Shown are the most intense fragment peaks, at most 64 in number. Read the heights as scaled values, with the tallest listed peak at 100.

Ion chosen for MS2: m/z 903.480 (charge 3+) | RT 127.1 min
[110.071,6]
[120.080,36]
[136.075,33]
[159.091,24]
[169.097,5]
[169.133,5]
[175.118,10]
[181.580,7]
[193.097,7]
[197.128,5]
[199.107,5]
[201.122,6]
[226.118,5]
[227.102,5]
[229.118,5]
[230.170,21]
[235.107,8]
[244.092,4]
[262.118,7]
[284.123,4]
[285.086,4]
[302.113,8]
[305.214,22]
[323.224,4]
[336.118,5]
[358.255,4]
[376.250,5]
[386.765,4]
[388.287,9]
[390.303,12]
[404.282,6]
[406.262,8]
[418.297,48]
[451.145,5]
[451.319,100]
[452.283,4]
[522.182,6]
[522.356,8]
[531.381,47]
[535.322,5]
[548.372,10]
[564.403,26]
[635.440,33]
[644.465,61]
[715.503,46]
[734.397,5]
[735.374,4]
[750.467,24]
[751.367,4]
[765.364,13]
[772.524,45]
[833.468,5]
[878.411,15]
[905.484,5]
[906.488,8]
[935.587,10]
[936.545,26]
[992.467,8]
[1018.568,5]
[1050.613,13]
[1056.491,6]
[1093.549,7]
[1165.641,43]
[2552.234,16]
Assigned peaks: 451.319: y1; 564.403: y2; 635.440: y3; 750.467: y4; 936.545: y5; 418.297: b1; 531.381: b2; 644.465: b3; 715.503: b4; 772.524: b5; 935.587: b6; 1050.613: b7; 1165.641: b8; 878.411: y12-H2O^2+; 390.303: a1; 262.118: internal FN; 302.113: internal WD; 336.118: internal GYD; 451.145: internal GYDD; 120.080: imm(F); 136.075: imm(Y); 159.091: imm(W); 305.214: tag ion
Match: [TMTpro]-LLLAGYDDFNC[Carbamidomethyl]SVWDALK[TMTpro]
Match confidence: 99%
Alternative assignments: -
Formula: C112[13C]14H192N24[15N]4O35S | Calculated mass: 2707.4177 Da | Share of listed intensity explained: 72% | Backbone bonds with an ion: 13 of 17 | From protein: Guanine nucleotide-binding protein subunit beta-4 (Gnb4, P29387) | Protein positions: 284-301 | Species: Mus musculus | Neutral mass: 2707.418 Da

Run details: Sample from Mus musculus. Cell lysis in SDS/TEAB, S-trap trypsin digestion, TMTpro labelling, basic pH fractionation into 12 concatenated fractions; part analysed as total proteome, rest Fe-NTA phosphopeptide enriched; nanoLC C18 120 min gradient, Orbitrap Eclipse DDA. Sample details: material: chondrocytes; extract: total protein (unenriched); fraction: 03. The protein sample was treated with trypsin for digestion.